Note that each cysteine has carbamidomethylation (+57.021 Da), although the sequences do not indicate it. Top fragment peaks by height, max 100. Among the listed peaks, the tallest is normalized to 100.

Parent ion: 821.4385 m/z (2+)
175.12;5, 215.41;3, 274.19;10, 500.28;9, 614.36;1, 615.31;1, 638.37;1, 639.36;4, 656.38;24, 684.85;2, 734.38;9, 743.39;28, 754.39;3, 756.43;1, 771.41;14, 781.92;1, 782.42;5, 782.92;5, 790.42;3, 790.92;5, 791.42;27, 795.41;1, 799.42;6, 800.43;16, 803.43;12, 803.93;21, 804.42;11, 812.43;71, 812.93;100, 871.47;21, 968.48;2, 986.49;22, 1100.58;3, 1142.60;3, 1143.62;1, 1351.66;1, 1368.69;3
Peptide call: INATTVRDDRPEVR (90%)
PTMs: none; Elemental formula: C67H116N24O24; Precursor error: +1.8 ppm; Share of listed intensity explained: 67%; Cleavages seen: 6 of 13; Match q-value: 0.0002; Protein match: Large ribosomal subunit protein uL30 (rpmD, Q0RRQ3); Residues: 31-44; Observed mass: 1640.862 Da
Peak labels:
812.93: prec-NH3^2
812.43: prec-H2O^2
656.38: y5
986.49: b9
871.47: b8
771.41: y6
274.19: y2
500.28: y4
734.38: b13^2
175.12: y1
639.36: y5-NH3
1368.69: b12
754.39: y6-NH3
1142.60: b10
684.85: b12^2
968.48: b9-H2O
638.37: y5-H2O
756.43: b7
1351.66: b12-NH3

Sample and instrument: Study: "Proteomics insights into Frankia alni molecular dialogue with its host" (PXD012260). Taxonomy: Frankia alni ACN14a. Conditions of this sample: strain: ACN14a. Protease used: trypsin. Data were collected on Q Exactive.